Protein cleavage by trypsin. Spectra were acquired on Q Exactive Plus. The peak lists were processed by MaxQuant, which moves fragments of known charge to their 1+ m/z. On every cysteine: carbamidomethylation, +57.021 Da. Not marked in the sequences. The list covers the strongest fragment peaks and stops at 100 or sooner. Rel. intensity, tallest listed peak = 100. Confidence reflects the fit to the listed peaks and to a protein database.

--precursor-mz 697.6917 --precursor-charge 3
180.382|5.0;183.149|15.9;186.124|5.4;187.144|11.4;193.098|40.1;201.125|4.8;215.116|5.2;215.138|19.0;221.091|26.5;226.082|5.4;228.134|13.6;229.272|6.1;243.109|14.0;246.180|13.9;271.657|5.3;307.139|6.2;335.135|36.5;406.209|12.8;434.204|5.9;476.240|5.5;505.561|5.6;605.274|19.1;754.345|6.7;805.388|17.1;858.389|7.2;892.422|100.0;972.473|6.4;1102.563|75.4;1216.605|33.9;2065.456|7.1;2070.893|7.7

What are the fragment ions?
187.144,int TI-CO
193.098,a2
201.125,int VT
215.138,int TI
221.091,b2
228.134,int VQ
243.109,int QN
246.180,y2
307.139,a3
335.135,b3
406.209,a4
434.204,b4
476.240,y4
605.274,y5
805.388,y7
892.422,y8
972.473,b9-NH3
1102.563,y10
1216.605,y11

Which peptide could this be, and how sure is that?
- GYNVTIVQNPLSSLEDDVK, probability 99%

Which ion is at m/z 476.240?
m/z: 476.240 | Ion: y4 | Description: the last 4 residues (DDVK), charge 1+